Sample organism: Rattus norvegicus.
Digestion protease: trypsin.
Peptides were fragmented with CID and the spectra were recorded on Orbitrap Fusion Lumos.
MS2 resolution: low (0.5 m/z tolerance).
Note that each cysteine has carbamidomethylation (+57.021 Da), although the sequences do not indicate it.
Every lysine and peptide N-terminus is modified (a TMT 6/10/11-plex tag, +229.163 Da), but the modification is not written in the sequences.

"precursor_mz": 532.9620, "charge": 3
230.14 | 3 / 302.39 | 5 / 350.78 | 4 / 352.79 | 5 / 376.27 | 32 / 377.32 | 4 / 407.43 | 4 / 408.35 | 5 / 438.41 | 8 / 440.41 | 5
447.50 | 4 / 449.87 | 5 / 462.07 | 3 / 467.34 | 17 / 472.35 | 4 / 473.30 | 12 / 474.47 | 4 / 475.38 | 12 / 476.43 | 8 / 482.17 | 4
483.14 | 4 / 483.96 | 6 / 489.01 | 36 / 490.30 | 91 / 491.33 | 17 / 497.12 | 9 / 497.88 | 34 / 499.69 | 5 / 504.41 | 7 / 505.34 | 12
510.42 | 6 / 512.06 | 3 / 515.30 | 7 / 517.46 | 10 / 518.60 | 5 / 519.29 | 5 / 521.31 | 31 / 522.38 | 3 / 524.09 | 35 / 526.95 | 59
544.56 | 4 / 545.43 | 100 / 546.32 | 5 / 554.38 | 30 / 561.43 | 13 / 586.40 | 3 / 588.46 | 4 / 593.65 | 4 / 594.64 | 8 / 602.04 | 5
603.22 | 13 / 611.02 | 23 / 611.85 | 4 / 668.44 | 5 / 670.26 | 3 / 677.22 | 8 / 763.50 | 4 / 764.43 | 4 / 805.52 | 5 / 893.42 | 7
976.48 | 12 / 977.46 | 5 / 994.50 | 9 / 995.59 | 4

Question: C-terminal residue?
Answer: K (lysine).

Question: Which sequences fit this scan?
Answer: {"NWFSETLNK": "99%"}

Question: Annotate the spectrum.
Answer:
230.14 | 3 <n/a> / 302.39 | 5 <n/a> / 350.78 | 4 <n/a> / 352.79 | 5 <y4++> / 376.27 | 32 <y1> / 377.32 | 4 <y1 M+1> / 407.43 | 4 <n/a> / 408.35 | 5 <n/a> / 438.41 | 8 <b5-H2O++> / 440.41 | 5 <n/a>
447.50 | 4 <n/a> / 449.87 | 5 <n/a> / 462.07 | 3 <n/a> / 467.34 | 17 <n/a> / 472.35 | 4 <n/a> / 473.30 | 12 <y2-NH3> / 474.47 | 4 <y2-NH3 M+1> / 475.38 | 12 <n/a> / 476.43 | 8 <n/a> / 482.17 | 4 <n/a>
483.14 | 4 <n/a> / 483.96 | 6 <n/a> / 489.01 | 36 <b6-H2O++> / 490.30 | 91 <y2> / 491.33 | 17 <y2 M+1> / 497.12 | 9 <n/a> / 497.88 | 34 <b6++> / 499.69 | 5 <n/a> / 504.41 | 7 <n/a> / 505.34 | 12 <n/a>
510.42 | 6 <n/a> / 512.06 | 3 <n/a> / 515.30 | 7 <n/a> / 517.46 | 10 <n/a> / 518.60 | 5 <n/a> / 519.29 | 5 <n/a> / 521.31 | 31 <n/a> / 522.38 | 3 <n/a> / 524.09 | 35 <n/a> / 526.95 | 59 <prec-H2O+++>
544.56 | 4 <n/a> / 545.43 | 100 <b7-H2O++> / 546.32 | 5 <n/a> / 554.38 | 30 <b7++> / 561.43 | 13 <n/a> / 586.40 | 3 <y3-NH3> / 588.46 | 4 <n/a> / 593.65 | 4 <n/a> / 594.64 | 8 <n/a> / 602.04 | 5 <n/a>
603.22 | 13 <n/a> / 611.02 | 23 <n/a> / 611.85 | 4 <n/a> / 668.44 | 5 <n/a> / 670.26 | 3 <n/a> / 677.22 | 8 <n/a> / 763.50 | 4 <n/a> / 764.43 | 4 <b4> / 805.52 | 5 <n/a> / 893.42 | 7 <b5>
976.48 | 12 <b6-H2O> / 977.46 | 5 <n/a> / 994.50 | 9 <b6> / 995.59 | 4 <b6 M+1>

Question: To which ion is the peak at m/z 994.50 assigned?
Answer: What appears at m/z 994.50 is b6, namely the first 6 residues (NWFSET), charge 1+.

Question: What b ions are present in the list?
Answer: b4, b5, b6 and b7.

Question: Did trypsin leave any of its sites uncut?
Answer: There are none.